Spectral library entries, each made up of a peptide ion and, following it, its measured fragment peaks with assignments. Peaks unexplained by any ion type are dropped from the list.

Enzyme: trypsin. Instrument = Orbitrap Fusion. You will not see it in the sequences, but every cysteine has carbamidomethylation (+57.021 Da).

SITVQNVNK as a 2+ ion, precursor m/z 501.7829
- 173.128 999 a2+
- 802.441 164 y7+
- 201.123 151 b2+
- 261.155 116 y2+
- 129.102 103 y1-H2O+
- 602.325 96 y5+
- 585.297 85 y5-NH3+
- 474.267 78 y4+
- 243.108 77 int(QN)
- 342.176 66 int(VQN)
- 443.224 64 int(TVQN)
- 284.160 59 b3-H2O+
- 701.392 59 y6+
- 329.182 50 int(TVQ)
- 360.224 49 y3+
- 147.113 39 y1+
- 244.129 32 y2-NH3+
- 214.118 29 int(NV)
- 228.134 24 int(VQ)
- 130.086 23 y1-NH3+
- 302.171 21 b3+
- 215.139 20 int(IT)
- 186.124 19 int(NV-CO)
- 456.219 17 int(QNVN)
Estimated probability: 0.99